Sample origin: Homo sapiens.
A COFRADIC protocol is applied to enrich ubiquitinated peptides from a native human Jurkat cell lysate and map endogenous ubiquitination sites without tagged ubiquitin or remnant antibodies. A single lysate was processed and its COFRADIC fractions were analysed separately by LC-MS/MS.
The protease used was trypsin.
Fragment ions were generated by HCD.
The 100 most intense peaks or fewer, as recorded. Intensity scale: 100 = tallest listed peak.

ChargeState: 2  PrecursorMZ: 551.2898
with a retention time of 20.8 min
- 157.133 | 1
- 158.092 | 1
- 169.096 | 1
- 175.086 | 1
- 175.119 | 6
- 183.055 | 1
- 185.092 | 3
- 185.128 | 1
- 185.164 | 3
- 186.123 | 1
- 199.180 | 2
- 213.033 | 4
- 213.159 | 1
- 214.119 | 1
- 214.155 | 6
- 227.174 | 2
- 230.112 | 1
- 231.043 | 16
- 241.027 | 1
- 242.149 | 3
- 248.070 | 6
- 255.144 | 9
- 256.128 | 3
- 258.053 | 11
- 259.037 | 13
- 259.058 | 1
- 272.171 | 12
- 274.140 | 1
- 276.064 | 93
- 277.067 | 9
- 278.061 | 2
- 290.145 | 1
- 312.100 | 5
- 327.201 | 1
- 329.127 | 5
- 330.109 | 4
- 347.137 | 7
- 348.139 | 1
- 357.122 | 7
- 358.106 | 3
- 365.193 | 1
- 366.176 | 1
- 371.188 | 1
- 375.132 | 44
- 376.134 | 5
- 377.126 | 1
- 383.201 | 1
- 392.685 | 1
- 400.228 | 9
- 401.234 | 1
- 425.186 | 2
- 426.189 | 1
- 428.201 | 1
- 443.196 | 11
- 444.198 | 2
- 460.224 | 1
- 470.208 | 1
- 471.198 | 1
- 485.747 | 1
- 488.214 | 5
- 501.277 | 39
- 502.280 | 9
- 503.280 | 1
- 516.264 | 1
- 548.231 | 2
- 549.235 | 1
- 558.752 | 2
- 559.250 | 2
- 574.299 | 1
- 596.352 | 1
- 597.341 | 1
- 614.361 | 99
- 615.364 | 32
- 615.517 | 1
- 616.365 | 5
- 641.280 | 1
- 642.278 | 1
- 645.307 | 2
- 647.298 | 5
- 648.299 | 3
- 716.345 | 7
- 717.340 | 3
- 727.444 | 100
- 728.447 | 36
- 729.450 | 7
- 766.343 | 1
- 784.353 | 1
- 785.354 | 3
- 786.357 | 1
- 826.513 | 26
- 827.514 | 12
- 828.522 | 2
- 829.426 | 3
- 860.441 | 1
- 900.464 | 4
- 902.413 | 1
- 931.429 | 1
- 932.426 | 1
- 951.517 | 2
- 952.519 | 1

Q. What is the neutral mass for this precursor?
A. 1100.565 Da, which is the difference m/z − 1.00728 multiplied by 2.

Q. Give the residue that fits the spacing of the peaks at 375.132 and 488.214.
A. Here the gap is 113.082, a match for leucine or isoleucine (L/I) with its residue mass of 113.084.

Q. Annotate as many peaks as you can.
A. 727.444 -> y(6); 614.361 -> y(5); 276.064 -> b(2); 375.132 -> b(3); 501.277 -> y(4); 728.447 -> y(6) isotope; 615.364 -> y(5) isotope; 826.513 -> y(7); 259.037 -> b(2)-NH3; 827.514 -> y(7) isotope; 272.171 -> y(2); 258.053 -> b(2)-H2O; 502.280 -> y(4) isotope; 255.144 -> y(2)-NH3; 277.067 -> b(2) isotope; 400.228 -> y(3); 729.450 -> y(6) 2nd isotope; 357.122 -> b(3)-H2O; 347.137 -> a(3); 175.119 -> y(1); 248.070 -> a(2); 488.214 -> b(4); 376.134 -> b(3) isotope; 616.365 -> y(5) 2nd isotope; 358.106 -> b(3)-NH3; 185.164 -> int VI-CO; 828.522 -> y(7) 2nd isotope; 227.174 -> int II; 199.180 -> int II-CO; 213.159 -> int VI; 596.352 -> y(5)-H2O; 383.201 -> y(3)-NH3; 401.234 -> y(3) isotope; 460.224 -> a(4); 470.208 -> b(4)-H2O; 348.139 -> a(3) isotope; 503.280 -> y(4) 2nd isotope; 259.058 -> b(2)-H2O isotope; 158.092 -> y(1)-NH3; 230.112 -> int TQ

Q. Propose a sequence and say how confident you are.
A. C(+57.02)N(+0.98)VIITQPR - secure

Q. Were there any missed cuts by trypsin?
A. No missed sites.

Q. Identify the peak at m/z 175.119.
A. The annotation at m/z 175.119 is y(1), which stands for the last residue (R), charge 1+.

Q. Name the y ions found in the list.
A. y1, y2, y3, y4, y5, y6 and y7.

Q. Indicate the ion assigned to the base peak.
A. The identity of the m/z 727.444 peak is y(6): the last 6 residues (IITQPR), charge 1+.